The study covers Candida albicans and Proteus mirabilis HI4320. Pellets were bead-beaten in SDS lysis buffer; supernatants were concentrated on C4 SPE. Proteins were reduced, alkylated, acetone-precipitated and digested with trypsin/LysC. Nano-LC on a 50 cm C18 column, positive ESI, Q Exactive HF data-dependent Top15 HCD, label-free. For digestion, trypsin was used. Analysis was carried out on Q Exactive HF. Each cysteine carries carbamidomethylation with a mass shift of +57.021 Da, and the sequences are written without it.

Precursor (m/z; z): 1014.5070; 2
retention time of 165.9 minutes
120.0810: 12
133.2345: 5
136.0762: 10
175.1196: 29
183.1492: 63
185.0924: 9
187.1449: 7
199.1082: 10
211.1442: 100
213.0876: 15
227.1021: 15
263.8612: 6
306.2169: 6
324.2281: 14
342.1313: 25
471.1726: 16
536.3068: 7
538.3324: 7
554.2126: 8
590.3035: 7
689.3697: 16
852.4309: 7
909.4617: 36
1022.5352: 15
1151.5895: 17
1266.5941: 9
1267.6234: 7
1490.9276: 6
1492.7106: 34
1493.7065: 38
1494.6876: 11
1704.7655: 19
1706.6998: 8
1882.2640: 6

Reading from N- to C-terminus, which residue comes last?
Arginine, written R.

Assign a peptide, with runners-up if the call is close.
  LPIPDPEDELGYVMNAVR - 0.99

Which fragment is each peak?
175.1196 [y1]; 590.3035 [y5]; 689.3697 [y6]; 852.4309 [y7]; 909.4617 [y8]; 1022.5352 [y9]; 1151.5895 [y10]; 1266.5941 [y11]; 1492.7106 [y13]; 1704.7655 [y15]; 211.1442 [b2]; 324.2281 [b3]; 536.3068 [b5]; 306.2169 [b3-H2O]; 183.1492 [a2]; 185.0924 [PD-CO internal]; 199.1082 [PE-CO internal]; 213.0876 [PD internal]; 227.1021 [PE internal]; 342.1313 [DPE internal]; 471.1726 [PEDE internal]; 136.0762 [imm Y]; 1493.7065 [y13 isotope]

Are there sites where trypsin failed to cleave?
None were missed.

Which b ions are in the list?
b2, b3 and b5.

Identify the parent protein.
Uroporphyrinogen decarboxylase (hemE, B4EYT8, Proteus mirabilis), residues 112 to 129.